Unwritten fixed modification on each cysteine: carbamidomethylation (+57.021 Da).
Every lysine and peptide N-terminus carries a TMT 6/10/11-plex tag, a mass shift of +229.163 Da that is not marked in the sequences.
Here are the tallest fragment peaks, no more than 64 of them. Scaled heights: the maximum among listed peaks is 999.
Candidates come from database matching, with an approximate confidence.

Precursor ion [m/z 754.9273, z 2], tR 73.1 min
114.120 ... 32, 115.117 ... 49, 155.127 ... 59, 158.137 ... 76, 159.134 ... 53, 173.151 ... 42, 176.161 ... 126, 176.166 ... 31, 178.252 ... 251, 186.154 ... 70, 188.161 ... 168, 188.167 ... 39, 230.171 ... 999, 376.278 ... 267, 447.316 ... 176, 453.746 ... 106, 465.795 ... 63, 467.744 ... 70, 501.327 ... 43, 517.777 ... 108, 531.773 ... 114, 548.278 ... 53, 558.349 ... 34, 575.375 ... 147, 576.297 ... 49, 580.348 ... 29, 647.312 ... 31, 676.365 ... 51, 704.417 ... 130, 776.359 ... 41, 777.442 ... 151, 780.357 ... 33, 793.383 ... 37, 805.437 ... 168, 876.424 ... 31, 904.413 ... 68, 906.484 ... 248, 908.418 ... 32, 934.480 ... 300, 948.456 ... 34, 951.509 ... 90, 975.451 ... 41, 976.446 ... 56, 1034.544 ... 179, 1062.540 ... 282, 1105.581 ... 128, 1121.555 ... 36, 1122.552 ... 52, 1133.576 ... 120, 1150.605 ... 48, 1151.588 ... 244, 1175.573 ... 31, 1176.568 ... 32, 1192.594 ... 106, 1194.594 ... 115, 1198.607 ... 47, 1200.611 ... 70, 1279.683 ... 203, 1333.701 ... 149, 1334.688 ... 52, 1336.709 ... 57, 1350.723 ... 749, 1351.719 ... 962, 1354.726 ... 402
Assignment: VFSEP[Oxidation]EQAK (45%); or something else (55%)
Measured neutral mass: 1507.840 Da
Fragment annotation: 376.278 -> y(1), 447.316 -> y(2), 575.375 -> y(3), 704.417 -> y(4), 805.437 -> b(5), 934.480 -> b(6), 1062.540 -> b(7), 1133.576 -> b(8), 558.349 -> y(3)-NH3, 777.442 -> a(5), 906.484 -> a(6), 1034.544 -> a(7), 1105.581 -> a(8), 230.171 -> cleaved tag

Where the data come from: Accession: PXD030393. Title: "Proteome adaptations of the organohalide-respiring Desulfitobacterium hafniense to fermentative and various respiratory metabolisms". Organism: Desulfitobacterium hafniense DCB-2. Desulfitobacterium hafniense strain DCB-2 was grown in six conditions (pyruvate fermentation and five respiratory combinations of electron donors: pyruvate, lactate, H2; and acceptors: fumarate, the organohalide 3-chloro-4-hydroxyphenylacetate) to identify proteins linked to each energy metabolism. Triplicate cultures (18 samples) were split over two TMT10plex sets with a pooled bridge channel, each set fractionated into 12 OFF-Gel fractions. Experimental condition: strain: DCB-2; material: cells; extract: OFF-Gel peptide fraction; fraction: 11. Digestion was done with trypsin. The spectra come from Orbitrap Fusion Lumos, and fragmentation was by HCD.